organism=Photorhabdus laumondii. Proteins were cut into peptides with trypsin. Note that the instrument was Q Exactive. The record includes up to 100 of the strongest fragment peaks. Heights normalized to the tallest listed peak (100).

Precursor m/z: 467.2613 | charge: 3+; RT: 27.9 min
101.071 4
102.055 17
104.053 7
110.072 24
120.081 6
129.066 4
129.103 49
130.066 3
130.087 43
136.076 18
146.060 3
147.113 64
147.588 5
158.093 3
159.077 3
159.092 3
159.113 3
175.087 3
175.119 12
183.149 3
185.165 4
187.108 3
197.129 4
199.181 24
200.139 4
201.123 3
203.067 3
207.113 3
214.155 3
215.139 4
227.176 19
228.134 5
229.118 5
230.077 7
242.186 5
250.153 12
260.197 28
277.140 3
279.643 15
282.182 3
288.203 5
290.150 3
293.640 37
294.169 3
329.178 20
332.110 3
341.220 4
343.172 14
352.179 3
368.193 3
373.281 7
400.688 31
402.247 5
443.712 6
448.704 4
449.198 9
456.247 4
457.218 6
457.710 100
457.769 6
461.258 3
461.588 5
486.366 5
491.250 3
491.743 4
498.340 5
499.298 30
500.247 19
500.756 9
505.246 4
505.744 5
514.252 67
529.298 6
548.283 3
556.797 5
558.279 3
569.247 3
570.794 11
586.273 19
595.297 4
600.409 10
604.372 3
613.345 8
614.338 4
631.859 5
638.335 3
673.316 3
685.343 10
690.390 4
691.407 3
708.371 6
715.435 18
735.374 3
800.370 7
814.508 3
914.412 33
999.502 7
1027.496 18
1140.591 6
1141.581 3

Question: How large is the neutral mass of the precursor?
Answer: It is 1398.762 Da, since (m/z − 1.00728) × 3 gives that value.

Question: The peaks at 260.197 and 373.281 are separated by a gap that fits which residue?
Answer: It works out to 113.084, which fits leucine or isoleucine (L/I) (residue mass 113.084).

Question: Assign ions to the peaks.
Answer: 147.113 y1 +K, 260.197 y2 +L, 373.281 y3 +L, 486.366 y4 +L, 600.409 y5 +N, 715.435 y6 +N[Deamidated], 814.508 y7 +V, 631.859 y10++ +RYE, 294.169 b2 +HR, 147.588 b2++, 229.118 b3++ +Y, 586.273 b4 +E, 293.640 b4++, 685.343 b5 +V, 343.172 b5++, 800.370 b6 +N[Deamidated], 400.688 b6++, 914.412 b7 +N, 457.710 b7++, 1027.496 b8 +L, 514.252 b8++, 570.794 b9++ +L, 129.103 y1-H2O, 130.087 y1-NH3, 242.186 y2-H2O, 277.140 b2-NH3, 569.247 b4-NH3, 448.704 b7-H2O++, 449.198 b7-NH3++, 505.246 b8-H2O++, 505.744 b8-NH3++, 558.279 a4, 999.502 a8, 461.258 parent-H2O+++, 461.588 parent-NH3+++, 199.181 int(LL-CO), 200.139 int(NL-CO), 227.176 int(LL), 228.134 int(NL), 230.077 int(N[Deamidated]N), 341.220 int(NLL), 456.247 int(N[Deamidated]NLL), 548.283 int(RYEV), 102.055 imm(E), 110.072 imm(H), 136.076 imm(Y)

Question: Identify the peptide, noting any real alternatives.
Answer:
- HRYEVN[Deamidated]NLLLK | 99%

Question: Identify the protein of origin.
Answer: CTP synthase (pyrG, Q7N836), residues 469 to 479.